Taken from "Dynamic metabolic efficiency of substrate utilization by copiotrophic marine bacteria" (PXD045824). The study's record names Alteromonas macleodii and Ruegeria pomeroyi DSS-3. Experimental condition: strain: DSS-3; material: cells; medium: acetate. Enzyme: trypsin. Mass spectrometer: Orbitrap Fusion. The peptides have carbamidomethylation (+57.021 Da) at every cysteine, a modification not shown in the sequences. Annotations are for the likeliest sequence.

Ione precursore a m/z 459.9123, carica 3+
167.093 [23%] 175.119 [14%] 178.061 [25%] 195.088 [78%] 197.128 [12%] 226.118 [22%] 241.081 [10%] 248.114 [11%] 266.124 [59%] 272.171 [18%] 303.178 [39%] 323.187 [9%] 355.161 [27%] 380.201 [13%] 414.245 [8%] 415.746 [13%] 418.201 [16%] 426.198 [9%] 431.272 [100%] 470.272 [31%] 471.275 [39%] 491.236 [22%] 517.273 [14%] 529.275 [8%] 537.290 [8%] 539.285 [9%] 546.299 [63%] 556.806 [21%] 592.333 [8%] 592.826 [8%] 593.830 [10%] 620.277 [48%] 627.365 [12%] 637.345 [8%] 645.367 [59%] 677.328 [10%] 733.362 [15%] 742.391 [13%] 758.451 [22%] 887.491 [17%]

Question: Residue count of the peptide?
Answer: 12 residues in total.

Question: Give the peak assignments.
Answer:
m/z 431.272: y3
m/z 546.299: y4
m/z 645.367: y5
m/z 323.187: y5++
m/z 758.451: y6
m/z 887.491: y7
m/z 556.806: y9++
m/z 195.088: b2
m/z 266.124: b3
m/z 491.236: b5
m/z 620.277: b6
m/z 733.362: b7
m/z 414.245: y3-NH3
m/z 529.275: y4-NH3
m/z 248.114: b3-H2O
m/z 167.093: a2
m/z 226.118: int(PQ)
m/z 355.161: int(PQE)
m/z 426.198: int(APQE)

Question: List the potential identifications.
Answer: GHAPQELVDQRK
P(correct): 99%
Not ruled out: none in contention